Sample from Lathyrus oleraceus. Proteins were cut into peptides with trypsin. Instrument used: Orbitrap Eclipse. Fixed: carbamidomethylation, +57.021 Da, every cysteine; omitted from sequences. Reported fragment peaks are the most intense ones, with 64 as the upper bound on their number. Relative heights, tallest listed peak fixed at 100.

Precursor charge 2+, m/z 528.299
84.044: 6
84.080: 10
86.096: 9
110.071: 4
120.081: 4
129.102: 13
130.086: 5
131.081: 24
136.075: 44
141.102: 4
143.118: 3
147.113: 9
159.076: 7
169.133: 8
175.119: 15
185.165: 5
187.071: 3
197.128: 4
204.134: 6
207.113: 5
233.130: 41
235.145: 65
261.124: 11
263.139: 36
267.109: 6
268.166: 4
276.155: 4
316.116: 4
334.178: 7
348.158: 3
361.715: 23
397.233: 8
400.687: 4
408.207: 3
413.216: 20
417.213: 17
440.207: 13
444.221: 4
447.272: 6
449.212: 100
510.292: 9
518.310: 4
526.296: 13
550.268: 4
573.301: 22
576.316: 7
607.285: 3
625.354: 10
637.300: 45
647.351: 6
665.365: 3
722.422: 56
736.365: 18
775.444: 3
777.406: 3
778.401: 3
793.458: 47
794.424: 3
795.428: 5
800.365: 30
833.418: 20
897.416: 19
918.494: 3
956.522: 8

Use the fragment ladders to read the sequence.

Precursor (2+) at m/z 528.299: neutral mass 1054.583 Da.

y ions: C-terminus first, starting mass water plus a proton (19.018):
y1 147.113: +128.095 = K
y2 276.155: +129.042 = E
y3 413.216: +137.061 = H
y4 526.296: +113.080 = L/I
y6 722.422: +196.126 = tentatively P + V, order unknown
y7 793.458: +71.036 = A
y8 956.522: +163.064 = Y
Step from the last y ion to MH+: 99.07 = V

b series | from N-terminus | start H+ (1.007):
b2 263.139: +262.132 = tentatively V + Y, order unknown
b3 334.178: +71.039 = A

That gives VYA<gap 196.126>LHEK; these steps do not settle the rest. Read L as L or I.

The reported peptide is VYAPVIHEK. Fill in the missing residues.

PV accounts for the 196.126 gap (calc. 196.121).
Whole peptide: calculated 1054.581 Da, measured 1054.583.

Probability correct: 99%
Fragment matches:
  147.113 y1
  276.155 y2
  413.216 y3
  526.296 y4
  722.422 y6
  361.715 y6++
  793.458 y7
  397.233 y7++
  956.522 y8
  263.139 b2
  334.178 b3
  129.102 y1-H2O
  130.086 y1-NH3
  775.444 y7-H2O
  235.145 a2
  268.166 int(APV)
  447.272 int(PVIH)
  576.316 int(PVIHE)
  84.044 immonium E-H2O
  84.080 immonium K-NH3
  86.096 immonium L/I
  110.071 immonium H
  136.075 immonium Y